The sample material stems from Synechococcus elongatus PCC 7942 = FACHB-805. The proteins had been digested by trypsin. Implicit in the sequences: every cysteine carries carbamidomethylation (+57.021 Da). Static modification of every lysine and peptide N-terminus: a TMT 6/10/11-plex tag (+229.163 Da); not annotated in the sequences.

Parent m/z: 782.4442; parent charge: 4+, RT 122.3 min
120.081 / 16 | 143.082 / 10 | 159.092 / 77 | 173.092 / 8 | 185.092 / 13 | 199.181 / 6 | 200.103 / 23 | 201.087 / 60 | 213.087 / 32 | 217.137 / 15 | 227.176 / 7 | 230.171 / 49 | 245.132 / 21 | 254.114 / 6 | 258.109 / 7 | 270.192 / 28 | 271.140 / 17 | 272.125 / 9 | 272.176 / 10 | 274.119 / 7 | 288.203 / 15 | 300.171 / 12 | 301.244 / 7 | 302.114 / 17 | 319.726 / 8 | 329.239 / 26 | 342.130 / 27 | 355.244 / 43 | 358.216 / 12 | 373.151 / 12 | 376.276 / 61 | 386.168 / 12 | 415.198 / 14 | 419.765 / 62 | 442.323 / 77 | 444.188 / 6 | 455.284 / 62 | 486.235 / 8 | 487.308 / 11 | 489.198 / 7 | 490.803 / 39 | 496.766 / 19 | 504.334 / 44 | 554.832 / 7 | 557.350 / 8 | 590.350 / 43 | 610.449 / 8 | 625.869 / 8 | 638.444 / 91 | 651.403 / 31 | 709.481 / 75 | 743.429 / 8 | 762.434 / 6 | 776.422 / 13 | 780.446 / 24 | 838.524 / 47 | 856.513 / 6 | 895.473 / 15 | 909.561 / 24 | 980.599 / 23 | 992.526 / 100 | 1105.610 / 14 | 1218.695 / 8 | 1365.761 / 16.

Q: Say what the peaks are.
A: y(1) +K 376.276 | y(2) +Q 504.334 | y(3) +F 651.403 | y(4) +E 780.446 | y(5) +D 895.473 | y(6) +P 992.526 | y(6)++ 496.766 | y(7) +L 1105.610 | y(8) +L 1218.695 | b(1) +V 329.239 | b(2) +L 442.323 | b(4) +PV 638.444 | b(5) +A 709.481 | b(6) +E 838.524 | b(7) +A 909.561 | b(8) +A 980.599 | b(12) 1365.761 | y(2)-NH3 487.308 | y(4)-H2O 762.434 | a(1) 301.244 | a(4) 610.449 | internal-AA 143.082 | internal-AE-CO 173.092 | internal-PD-CO 185.092 | internal-IL-CO 199.181 | internal-AQ 200.103 | internal-AE 201.087 | internal-PD 213.087 | internal-IM-CO 217.137 | internal-IL 227.176 | internal-IM 245.132 | internal-AEA-H2O 254.114 | internal-AAD 258.109 | internal-AAQ 271.140 | internal-AEA 272.125 | internal-WI-CO 272.176 | internal-DW-CO 274.119 | internal-WI 300.171 | internal-DW 302.114 | internal-PDE 342.130 | internal-IMI 358.216 | internal-ADW 373.151 | internal-QAAD 386.168 | internal-DWI 415.198 | internal-AADW 444.188 | internal-ADWI 486.235 | internal-PDEF 489.198 | F immonium 120.081 | W immonium 159.092 | cleaved tag 230.171

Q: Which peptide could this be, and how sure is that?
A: VLPVAEAAQAADWIMILLPDEFQK
Conf.: secure

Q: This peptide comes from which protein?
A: Ketol-acid reductoisomerase (NADP(+)) (ilvC, Q31MY7), residues 64 to 87 (shared; other genes: 1).

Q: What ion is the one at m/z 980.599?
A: That peak, m/z 980.599, is b(8): the first 8 residues (VLPVAEAA), charge 1+.